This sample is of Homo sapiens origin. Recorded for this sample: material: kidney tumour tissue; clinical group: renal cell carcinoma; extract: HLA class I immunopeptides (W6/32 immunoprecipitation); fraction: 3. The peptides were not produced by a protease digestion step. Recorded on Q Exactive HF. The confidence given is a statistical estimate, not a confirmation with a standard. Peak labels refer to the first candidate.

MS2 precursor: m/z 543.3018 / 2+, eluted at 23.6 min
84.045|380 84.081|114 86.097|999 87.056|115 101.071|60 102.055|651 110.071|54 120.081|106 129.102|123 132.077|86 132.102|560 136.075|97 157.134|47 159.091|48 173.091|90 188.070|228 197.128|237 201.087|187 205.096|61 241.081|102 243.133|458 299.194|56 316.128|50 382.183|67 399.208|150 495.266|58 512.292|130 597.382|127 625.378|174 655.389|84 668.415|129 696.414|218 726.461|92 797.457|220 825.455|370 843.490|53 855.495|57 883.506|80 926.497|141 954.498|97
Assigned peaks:
- 132.102: y1 +L
- 843.490: y7
- 399.208: b3 +NQR
- 512.292: b4 +L
- 625.378: b5 +L
- 696.414: b6 +A
- 825.455: b7 +E
- 954.498: b8 +E
- 243.133: y2-H2O
- 382.183: b3-NH3
- 495.266: b4-NH3
- 87.056: a1
- 597.382: a5
- 668.415: a6
- 797.457: a7
- 926.497: a8
- 173.091: AE-CO internal
- 201.087: AE internal
- 84.045: imm(E-H2O)
- 86.097: imm(L/I)
- 101.071: imm(Q)
- 102.055: imm(E)
Possible identities:
- NQRLLAEEL	near certain
Modifications: none
Monoisotopic mass: 1084.5877 Da
Precursor mass error: +1.3 ppm
Intensity explained: 76%
Backbone bonds with an ion: 7 of 8
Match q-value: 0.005
From protein: Pyrin (MEFV, O15553)
Residues: 78-86
Species: Homo sapiens
Observed mass: 1084.589 Da